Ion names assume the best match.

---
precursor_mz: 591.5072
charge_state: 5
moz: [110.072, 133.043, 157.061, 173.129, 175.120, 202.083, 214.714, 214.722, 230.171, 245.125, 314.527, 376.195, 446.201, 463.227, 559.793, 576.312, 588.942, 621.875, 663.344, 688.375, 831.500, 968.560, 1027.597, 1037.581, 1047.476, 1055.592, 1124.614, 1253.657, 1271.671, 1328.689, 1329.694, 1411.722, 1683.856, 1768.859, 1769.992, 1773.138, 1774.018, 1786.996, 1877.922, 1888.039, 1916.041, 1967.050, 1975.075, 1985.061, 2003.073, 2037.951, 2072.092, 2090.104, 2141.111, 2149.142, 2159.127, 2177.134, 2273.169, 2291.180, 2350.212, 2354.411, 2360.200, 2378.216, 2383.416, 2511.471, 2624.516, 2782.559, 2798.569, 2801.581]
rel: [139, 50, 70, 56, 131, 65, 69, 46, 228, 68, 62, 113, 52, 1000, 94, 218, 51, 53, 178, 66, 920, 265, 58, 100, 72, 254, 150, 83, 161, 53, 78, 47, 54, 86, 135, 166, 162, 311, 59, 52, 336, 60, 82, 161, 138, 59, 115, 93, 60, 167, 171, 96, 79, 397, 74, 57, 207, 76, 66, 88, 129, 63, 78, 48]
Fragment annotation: y1 (175.120), y3 (376.195), y4 (463.227), y5 (576.312), y6 (663.344), b3 (831.500), b4 (968.560), b5 (1055.592), b7 (1271.671), b8 (1328.689), b10 (1786.996), b11 (1916.041), b12 (2003.073), b13 (2090.104), b14 (2177.134), b15 (2291.180), b16 (2378.216), y2-NH3 (245.125), y4-NH3 (446.201), b5-H2O (1037.581), b6-H2O (1124.614), b7-H2O (1253.657), b9-H2O (1411.722), b12-H2O (1985.061), b13-H2O (2072.092), b14-H2O (2159.127), b15-H2O (2273.169), b16-H2O (2360.200), a5 (1027.597), a11 (1888.039), a12 (1975.075), a14 (2149.142), a16 (2350.212), int(SN) (202.083), imm(H) (110.072), intact tag (230.171), b8 isotope (1329.694)
Proposed peptide: (tmt)-K(tmt)EN(deam)HSSEGTK(tmt)ESSSNSLSNSR
How sure: 0.98
Mods: a TMT 6/10/11-plex tag on the N-terminus, a TMT 6/10/11-plex tag on K1, deamidation on N3 and a TMT 6/10/11-plex tag on K10 | Elemental formula: C111[13C]12H204N33[15N]3O47 | Theoretical neutral mass: 2952.4993 Da | Error: +0.1 ppm | Bonds covered: 15 of 20 | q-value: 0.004 | Protein: Putative RNA-binding protein 15B (RBM15B, Q8NDT2) | Taxon: Homo sapiens

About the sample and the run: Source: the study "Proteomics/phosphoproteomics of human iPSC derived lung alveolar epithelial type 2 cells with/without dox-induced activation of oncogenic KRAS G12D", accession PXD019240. The sample was taken from Homo sapiens. Experimental condition: strain: iPSC line with NKX2-1 GFP and SFTPC tdTomato reporters; material: iPSC-derived alveolar epithelial type 2 cells; genotype: doxycycline-inducible KRAS G12D in AAVS1; extract: whole proteome; tmt mix: doxycycline vs vehicle. Enzyme used for proteolysis: trypsin. Spectra were acquired on Q Exactive HF-X. Fragment m/z values are singly charged equivalents where a charge could be assigned, and as recorded otherwise.